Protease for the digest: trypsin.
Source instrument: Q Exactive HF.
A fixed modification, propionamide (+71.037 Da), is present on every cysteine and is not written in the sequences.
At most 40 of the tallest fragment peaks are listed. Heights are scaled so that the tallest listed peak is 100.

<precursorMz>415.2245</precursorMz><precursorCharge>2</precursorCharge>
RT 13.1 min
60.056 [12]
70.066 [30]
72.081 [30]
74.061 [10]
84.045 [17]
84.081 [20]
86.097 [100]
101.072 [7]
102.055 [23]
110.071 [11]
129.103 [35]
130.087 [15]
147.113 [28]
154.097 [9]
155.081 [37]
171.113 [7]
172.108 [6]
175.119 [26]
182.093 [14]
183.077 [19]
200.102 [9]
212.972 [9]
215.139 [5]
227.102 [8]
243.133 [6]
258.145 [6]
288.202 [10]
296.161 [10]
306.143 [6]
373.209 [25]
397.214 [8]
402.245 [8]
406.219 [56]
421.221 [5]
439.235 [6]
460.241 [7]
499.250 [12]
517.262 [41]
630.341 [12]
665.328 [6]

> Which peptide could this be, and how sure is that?
QALGSPEK
Confidence: high, 99%

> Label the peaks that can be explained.
70.066 immonium P, 84.045 immonium E-H2O, 84.081 immonium K-NH3, 86.097 immonium L/I, 101.072 a_1, 102.055 immonium E, 129.103 y_1-H2O, 130.087 y_1-NH3, 147.113 y_1, 171.113 LG internal, 172.108 a_2, 182.093 b_2-H2O, 183.077 b_2-NH3, 200.102 b_2, 227.102 PE internal, 258.145 y_2-H2O, 296.161 b_3-NH3, 373.209 y_3, 406.219 precursor-H2O++, 439.235 b_5-H2O, 460.241 y_4, 499.250 y_5-H2O, 517.262 y_5, 630.341 y_6, 665.328 b_7-H2O

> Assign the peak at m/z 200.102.
The ion b_2 gives the peak at m/z 200.102; it corresponds to the first 2 residues (QA), charge 1+.

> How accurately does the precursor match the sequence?
Against the calculated m/z of 415.2243, the error is +0.4 ppm.